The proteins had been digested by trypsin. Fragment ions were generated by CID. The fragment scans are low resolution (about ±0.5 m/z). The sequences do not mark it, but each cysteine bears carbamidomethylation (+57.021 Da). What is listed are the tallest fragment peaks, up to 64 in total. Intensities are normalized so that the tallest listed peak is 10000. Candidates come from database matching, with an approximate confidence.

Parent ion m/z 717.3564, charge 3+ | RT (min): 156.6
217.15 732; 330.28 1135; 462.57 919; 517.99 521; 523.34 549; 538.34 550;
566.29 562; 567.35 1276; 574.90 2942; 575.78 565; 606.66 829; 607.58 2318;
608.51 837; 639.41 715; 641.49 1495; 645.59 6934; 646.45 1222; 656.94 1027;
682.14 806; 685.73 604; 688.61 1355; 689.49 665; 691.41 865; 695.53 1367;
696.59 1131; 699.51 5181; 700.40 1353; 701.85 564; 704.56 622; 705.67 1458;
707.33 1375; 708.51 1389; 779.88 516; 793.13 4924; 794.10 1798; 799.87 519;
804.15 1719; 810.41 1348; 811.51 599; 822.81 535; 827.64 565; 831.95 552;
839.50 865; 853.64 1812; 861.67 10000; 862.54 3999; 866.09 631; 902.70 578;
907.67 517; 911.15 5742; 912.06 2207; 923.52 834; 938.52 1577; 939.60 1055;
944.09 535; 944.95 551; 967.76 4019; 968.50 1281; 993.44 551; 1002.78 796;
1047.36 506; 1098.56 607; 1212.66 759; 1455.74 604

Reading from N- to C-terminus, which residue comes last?
K (lysine).

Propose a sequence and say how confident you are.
{"SELVHCLVCELDKFSSVK": "99%"}

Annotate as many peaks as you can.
{"861.67": "y14++", "645.59": "y16+++", "911.15": "y15++", "793.13": "y13++", "967.76": "y16++", "574.90": "y14+++", "938.52": "b8+", "695.53": "y6+", "688.61": "y17+++", "810.41": "y7+", "567.35": "y5+", "330.28": "b3+", "939.60": "b8+ M+1", "462.57": "y8++", "839.50": "b7+", "923.52": "y8+", "606.66": "y10++ or b15+++", "1002.78": "b17++", "1212.66": "y10+", "217.15": "b2+", "866.09": "b14++", "1098.56": "b9+", "1455.74": "b12+", "811.51": "y7+ M+1", "566.29": "b5+", "538.34": "a5+", "944.09": "b16-H2O++", "517.99": "y9-H2O++"}